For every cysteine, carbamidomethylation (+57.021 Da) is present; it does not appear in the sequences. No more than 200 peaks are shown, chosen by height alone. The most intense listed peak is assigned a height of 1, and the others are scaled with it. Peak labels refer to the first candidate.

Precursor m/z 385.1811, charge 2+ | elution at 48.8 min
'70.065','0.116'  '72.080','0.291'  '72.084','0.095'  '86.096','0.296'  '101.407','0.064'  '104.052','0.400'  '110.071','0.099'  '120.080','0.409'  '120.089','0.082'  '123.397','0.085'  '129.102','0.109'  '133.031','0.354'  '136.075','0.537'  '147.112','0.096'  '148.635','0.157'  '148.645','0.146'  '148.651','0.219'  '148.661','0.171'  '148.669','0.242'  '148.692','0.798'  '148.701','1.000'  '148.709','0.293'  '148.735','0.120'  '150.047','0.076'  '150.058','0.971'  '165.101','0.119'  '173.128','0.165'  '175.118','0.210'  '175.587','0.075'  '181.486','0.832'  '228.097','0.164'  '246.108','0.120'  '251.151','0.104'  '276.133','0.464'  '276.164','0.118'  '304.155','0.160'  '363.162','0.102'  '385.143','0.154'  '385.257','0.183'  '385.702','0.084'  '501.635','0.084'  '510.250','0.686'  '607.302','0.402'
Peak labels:
| m/z | ion |
|---|---|
| 150.058 | y1 |
| 276.133 | b2 |
| 363.162 | b3 |
| 228.097 | internal-SSA-H2O |
| 246.108 | internal-SSA |
| 72.080 | imm V |
| 104.052 | imm M |
| 120.080 | imm F |
Ranked matches:
- FQSSAVM 70%
- another sequence or form 30%
Precursor neutral mass: 768.348 Da

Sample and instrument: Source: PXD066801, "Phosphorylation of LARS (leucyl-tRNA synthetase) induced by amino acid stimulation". The analysed material came from Homo sapiens. Peptides were generated by digestion with trypsin. Instrument for these spectra: Orbitrap Eclipse.